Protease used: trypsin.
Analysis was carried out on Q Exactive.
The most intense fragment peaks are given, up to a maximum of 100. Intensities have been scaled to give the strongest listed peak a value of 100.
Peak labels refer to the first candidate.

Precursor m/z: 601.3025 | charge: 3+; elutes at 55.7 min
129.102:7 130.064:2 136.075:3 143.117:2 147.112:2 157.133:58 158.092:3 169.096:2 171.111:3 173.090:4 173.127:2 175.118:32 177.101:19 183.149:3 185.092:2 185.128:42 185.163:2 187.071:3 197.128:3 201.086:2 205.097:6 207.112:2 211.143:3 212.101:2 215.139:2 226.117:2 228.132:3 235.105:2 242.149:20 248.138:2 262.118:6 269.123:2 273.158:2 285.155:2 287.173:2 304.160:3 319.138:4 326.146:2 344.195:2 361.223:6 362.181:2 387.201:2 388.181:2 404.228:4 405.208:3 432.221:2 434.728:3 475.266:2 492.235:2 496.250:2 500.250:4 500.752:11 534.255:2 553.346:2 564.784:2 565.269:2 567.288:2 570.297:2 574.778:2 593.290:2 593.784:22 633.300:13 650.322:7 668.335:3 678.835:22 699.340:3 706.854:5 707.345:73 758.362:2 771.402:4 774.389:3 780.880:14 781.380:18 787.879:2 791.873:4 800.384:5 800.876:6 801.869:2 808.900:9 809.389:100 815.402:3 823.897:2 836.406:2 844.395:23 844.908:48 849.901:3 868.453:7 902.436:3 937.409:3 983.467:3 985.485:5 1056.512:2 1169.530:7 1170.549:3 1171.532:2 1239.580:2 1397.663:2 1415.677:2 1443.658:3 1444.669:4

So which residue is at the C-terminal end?
Residue: arginine (R).

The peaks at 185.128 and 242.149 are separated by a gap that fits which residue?
Taking the difference yields 57.021, in agreement with glycine (G), residue mass 57.021.

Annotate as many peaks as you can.
y_1+ +R = 175.118, y_2+ +E = 304.160, y_3+ +T = 405.208, y_5+ +PM = 633.300, y_7+ +PN = 844.395, y_8++ +R = 500.752, y_9++ +Q[Deamidated] = 565.269, y_10++ +G = 593.784, y_11++ +L = 650.322, y_12++ +G = 678.835, y_13++ +G = 707.345, y_14++ +F = 780.880, y_15++ +G = 809.389, y_16++ +A = 844.908, b_2+ +LA = 185.128, b_3+ +G = 242.149, y_1-NH3+ = 158.092, y_3-H2O+ = 387.201, y_3-NH3+ = 388.181, y_8-NH3+ = 983.467, y_8-NH3++ = 492.235, y_10-NH3+ = 1169.530, y_15-H2O++ = 800.384, y_15-NH3++ = 800.876, a_2+ = 157.133, int(GL-CO) = 143.117, int(GL) = 171.111, int(GF-CO) = 177.101, int(GQ[Deamidated]) = 187.071, int(GF) = 205.097, int(PN) = 212.101, int(GGL) = 228.132, int(GFG) = 262.118, int(GGLG) = 285.155, int(GFGG) = 319.138, y_14++ isotope = 781.380

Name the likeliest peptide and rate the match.
LAGFGGLGQ[Deamidated]RPNPMTER
Chance of being right: 98%

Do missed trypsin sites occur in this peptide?
There are none.

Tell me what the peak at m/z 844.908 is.
The ion at m/z 844.908 is y_16++, corresponding to the last 16 residues (AGFGGLGQRPNPMTER), charge 2+.